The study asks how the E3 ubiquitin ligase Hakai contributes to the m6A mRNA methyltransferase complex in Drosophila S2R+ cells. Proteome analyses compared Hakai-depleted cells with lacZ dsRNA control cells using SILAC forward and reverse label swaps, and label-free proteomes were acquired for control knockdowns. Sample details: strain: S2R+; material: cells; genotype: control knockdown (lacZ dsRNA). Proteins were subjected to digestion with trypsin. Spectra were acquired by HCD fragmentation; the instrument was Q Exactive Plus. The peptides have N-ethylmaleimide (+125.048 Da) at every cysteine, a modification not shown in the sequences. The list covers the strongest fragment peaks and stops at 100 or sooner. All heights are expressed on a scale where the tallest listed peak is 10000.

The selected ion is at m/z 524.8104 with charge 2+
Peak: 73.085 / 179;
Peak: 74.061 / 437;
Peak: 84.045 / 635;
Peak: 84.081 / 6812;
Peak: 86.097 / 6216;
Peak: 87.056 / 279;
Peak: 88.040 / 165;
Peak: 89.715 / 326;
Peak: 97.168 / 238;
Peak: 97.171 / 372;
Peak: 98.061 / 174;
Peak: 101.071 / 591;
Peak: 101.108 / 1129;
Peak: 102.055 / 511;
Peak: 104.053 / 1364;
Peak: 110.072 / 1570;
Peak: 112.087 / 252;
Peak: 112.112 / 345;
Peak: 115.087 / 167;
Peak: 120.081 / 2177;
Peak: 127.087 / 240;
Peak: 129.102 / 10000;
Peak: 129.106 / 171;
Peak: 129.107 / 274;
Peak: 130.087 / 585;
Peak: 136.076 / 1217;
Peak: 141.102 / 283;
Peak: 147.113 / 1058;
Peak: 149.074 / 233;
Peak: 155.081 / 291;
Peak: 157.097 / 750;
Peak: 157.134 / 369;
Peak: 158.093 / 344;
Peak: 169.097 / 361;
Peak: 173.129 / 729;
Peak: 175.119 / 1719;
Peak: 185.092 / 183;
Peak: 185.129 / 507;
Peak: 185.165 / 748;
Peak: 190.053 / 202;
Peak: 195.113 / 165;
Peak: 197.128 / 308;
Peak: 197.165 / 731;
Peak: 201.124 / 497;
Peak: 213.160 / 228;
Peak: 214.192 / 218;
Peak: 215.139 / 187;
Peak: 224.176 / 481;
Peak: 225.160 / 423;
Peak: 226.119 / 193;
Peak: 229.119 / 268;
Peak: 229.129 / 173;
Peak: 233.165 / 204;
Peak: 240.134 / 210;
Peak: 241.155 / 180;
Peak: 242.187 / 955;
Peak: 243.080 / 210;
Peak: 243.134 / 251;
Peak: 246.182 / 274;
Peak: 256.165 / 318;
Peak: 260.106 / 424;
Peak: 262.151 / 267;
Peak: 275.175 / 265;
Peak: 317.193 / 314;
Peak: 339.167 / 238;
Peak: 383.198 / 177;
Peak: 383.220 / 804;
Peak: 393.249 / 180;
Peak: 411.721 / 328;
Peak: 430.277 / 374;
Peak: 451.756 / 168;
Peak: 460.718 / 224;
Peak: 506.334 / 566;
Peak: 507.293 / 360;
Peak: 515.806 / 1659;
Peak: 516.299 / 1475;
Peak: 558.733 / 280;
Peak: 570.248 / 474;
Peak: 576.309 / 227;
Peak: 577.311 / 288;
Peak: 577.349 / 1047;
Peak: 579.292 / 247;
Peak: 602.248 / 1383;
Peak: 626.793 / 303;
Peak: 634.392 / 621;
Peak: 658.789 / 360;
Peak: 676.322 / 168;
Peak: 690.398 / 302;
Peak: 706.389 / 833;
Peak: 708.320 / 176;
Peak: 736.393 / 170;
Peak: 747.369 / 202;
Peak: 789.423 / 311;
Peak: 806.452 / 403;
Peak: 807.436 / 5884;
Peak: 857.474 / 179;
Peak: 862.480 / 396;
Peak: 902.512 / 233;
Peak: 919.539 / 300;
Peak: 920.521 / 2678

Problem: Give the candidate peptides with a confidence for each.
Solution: KLTEFLAAR [99%]

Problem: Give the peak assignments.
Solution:
175.119  y1
317.193  y3
430.277  y4
577.349  y5
706.389  y6
807.436  y7
920.521  y8
242.187  b2
158.093  y1-NH3
229.129  y2-NH3
789.423  y7-H2O
902.512  y8-H2O
451.756  y8-H2O++
224.176  b2-H2O
225.160  b2-NH3
857.474  b8-NH3
101.108  a1
214.192  a2
515.806  p-H2O++
516.299  p-NH3++
256.165  internal-LAA
74.061  immonium T
84.045  immonium E-H2O
84.081  immonium K-NH3
86.097  immonium L/I
102.055  immonium E
112.087  immonium R-NH3
120.081  immonium F